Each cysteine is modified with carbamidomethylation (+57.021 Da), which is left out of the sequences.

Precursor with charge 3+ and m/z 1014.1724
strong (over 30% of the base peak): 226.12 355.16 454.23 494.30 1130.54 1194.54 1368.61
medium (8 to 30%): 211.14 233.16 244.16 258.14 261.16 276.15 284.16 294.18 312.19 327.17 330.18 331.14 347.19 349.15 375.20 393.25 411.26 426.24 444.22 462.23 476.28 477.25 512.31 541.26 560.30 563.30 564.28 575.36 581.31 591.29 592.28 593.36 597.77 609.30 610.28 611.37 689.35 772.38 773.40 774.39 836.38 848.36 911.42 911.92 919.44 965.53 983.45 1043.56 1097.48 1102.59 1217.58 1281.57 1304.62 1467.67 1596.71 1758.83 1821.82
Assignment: LFNSFPITVTVPQEVSSPNFM[Oxidation]ENVAEK
Match probability: 99%
Theoretical neutral mass: 3039.4899 Da
Mass error: +1.8 ppm
Share of listed intensity explained: 75%
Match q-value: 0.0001
Ions assigned: 276.15 (y2) | 347.19 (y3) | 560.30 (y5) | 689.35 (y6) | 836.38 (y7) | 983.45 (y8) | 1097.48 (y9) | 1194.54 (y10) | 597.77 (y10++) | 1281.57 (y11) | 1368.61 (y12) | 1467.67 (y13) | 1596.71 (y14) | 1821.82 (y16) | 911.42 (y16++) | 261.16 (b2) | 375.20 (b3) | 462.23 (b4) | 609.30 (b5) | 258.14 (y2-H2O) | 772.38 (y7-CH4SO) | 1130.54 (y10-CH4SO) | 1217.58 (y11-CH4SO) | 444.22 (b4-H2O) | 591.29 (b5-H2O) | 592.28 (b5-NH3) | 1102.59 (b10-H2O) | 233.16 (a2) | 581.31 (a5) | 211.14 (internal PI) | 226.12 (internal PQ) | 294.18 (internal PIT-H2O) | 312.19 (internal PIT) | 331.14 (internal FNS-H2O) | 349.15 (internal FNS) | 355.16 (internal PQE) | 411.26 (internal PITV) | 454.23 (internal VPQE) | 512.31 (internal PITVT) | 541.26 (internal PQEVS) | 611.37 (internal PITVTV) | 911.92 (y16++ isotope)

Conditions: Enzyme: trypsin.